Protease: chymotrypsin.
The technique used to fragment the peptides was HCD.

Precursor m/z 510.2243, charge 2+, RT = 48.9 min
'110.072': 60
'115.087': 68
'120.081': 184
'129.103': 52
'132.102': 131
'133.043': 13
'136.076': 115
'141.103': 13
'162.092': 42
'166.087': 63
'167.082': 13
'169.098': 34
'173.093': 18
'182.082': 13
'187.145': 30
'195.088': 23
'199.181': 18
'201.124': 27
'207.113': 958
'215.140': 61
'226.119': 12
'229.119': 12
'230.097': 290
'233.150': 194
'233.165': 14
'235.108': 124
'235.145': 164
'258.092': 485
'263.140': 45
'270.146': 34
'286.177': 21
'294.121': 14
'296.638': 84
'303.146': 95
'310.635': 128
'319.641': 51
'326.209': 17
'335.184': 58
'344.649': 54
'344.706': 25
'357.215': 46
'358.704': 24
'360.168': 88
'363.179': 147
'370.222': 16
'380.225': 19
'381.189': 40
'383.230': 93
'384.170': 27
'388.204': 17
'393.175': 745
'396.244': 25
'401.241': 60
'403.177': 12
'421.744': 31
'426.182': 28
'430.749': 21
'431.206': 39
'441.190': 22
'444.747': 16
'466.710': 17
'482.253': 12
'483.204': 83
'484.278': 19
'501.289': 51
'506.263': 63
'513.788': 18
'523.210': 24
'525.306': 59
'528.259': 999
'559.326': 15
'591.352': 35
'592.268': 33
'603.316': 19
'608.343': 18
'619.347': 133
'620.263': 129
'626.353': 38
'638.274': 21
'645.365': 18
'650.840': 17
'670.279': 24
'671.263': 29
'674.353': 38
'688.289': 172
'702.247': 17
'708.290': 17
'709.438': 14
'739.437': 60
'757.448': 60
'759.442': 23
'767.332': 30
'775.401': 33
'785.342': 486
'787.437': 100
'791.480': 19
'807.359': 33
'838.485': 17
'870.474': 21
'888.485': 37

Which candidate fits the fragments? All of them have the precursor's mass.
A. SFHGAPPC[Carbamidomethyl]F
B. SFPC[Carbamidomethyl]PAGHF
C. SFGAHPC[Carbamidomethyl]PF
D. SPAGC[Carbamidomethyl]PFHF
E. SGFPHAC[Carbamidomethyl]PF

B
Matched fragment ions of the b and y series: 5 for A, 11 for B, 6 for C, 3 for D and 3 for E.

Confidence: very high, 99%
Labelled peaks:
110.072  imm H
120.081  imm F
133.043  imm C(cam)
141.103  int(PA-CO)
166.087  y(1)
169.098  int(PA)
195.088  int(GH)
207.113  a(2)
226.119  int(PAG)
230.097  int(PC[Carbamidomethyl]-CO)
235.108  b(2)
258.092  int(PC[Carbamidomethyl])
303.146  y(2)
344.649  y(6)++
360.168  y(3)
363.179  int(PAGH)
393.175  y(7)++
426.182  int(PC[Carbamidomethyl]PA)
431.206  y(4)
466.710  y(8)++
483.204  int(PC[Carbamidomethyl]PAG)
528.259  y(5)
620.263  int(PC[Carbamidomethyl]PAGH)
688.289  y(6)
785.342  y(7)